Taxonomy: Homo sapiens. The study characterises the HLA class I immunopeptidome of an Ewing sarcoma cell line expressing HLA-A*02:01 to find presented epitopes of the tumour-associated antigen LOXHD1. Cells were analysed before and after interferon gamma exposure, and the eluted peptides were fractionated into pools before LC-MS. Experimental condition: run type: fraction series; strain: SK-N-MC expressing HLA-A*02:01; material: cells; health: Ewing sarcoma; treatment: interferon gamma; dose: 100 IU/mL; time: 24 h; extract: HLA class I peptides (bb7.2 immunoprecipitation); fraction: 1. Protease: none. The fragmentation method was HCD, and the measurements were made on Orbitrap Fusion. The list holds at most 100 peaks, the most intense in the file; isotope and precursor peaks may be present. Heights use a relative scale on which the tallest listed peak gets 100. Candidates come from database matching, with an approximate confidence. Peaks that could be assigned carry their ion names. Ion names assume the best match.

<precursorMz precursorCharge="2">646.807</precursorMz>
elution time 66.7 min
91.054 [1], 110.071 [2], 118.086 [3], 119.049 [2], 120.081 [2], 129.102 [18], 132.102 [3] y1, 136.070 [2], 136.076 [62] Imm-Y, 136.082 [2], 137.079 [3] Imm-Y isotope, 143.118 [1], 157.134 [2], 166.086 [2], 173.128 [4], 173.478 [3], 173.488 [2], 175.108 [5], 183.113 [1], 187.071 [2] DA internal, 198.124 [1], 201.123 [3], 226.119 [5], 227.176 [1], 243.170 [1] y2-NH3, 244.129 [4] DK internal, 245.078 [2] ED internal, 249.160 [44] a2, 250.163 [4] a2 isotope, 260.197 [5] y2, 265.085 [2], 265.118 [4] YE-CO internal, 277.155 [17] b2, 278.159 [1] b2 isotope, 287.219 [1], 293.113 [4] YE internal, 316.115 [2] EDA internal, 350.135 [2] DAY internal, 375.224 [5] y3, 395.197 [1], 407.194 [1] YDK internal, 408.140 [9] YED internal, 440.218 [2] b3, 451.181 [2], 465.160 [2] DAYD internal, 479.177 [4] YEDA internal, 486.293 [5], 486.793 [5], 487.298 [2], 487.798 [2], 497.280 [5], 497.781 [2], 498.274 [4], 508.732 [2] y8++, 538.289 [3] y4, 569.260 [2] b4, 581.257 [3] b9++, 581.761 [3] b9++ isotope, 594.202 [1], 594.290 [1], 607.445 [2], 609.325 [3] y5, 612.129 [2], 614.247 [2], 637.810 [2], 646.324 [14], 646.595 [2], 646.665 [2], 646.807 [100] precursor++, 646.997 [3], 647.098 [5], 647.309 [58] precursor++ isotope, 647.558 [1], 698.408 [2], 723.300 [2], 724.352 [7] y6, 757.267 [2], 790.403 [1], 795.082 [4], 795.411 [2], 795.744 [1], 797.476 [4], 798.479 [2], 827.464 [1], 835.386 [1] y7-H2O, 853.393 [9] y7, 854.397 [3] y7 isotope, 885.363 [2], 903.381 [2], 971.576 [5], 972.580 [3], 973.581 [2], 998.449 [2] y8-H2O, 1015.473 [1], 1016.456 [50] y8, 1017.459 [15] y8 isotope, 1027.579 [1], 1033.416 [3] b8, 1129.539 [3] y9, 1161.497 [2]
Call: YIYEDAYDKL
P(correct): 0.99
Molecular formula: C61H85N11O20
Monoisotopic mass: 1291.5972 Da
Explained intensity: 72%
Bond coverage: 9 of 9
Protein: Ubiquitin-protein ligase E3C (UBE3C, Q15386)
Taxon: Homo sapiens
Precursor neutral mass: 1291.599 Da
Residues whose order the peaks leave open: none